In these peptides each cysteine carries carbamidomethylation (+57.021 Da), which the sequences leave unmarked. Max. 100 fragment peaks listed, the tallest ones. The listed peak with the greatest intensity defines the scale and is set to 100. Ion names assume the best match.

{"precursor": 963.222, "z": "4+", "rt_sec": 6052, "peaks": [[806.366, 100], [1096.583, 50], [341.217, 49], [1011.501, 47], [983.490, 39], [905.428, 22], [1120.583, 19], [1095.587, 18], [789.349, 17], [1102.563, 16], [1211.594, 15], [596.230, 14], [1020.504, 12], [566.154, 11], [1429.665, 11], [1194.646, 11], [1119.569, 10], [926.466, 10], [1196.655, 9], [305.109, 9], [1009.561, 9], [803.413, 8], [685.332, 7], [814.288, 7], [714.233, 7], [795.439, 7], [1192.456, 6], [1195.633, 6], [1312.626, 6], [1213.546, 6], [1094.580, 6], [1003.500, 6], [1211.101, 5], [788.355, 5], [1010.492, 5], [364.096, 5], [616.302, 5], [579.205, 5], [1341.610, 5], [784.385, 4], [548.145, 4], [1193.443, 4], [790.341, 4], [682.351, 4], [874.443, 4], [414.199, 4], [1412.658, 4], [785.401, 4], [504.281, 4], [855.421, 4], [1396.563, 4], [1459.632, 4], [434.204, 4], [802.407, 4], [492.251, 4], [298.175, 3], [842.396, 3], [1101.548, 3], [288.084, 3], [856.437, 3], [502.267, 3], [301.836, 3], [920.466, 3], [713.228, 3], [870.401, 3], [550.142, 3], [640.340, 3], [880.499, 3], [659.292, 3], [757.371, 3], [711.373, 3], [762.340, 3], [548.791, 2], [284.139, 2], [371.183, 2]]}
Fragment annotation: 659.292 = y5, 1011.501 = y9, 1213.546 = y11, 1341.610 = y12, 1412.658 = y13, 1211.101 = y22++, 682.351 = b6, 795.439 = b7, 926.466 = b8, 983.490 = b9, 492.251 = b9++, 1096.583 = b10, 548.791 = b10++, 1429.665 = b13, 762.340 = y14-NH3++, 870.401 = b16-NH3++
Suggested sequence: LARDPEIMGIMSDPVMQAILQQAQSDPAALSEHMR
ID confidence: 0.90
Modified residues: none; Chemical formula: C162H269N47O53S4; Explained intensity: 28%; Source protein: STI1 domain-containing protein (SMACR_01394, A0A8S8ZUE7); Measured neutral mass: 3848.859 Da

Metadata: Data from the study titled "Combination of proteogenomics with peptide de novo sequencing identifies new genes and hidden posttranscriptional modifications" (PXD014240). The sample under study is from Sordaria macrospora. The sample was digested using trypsin.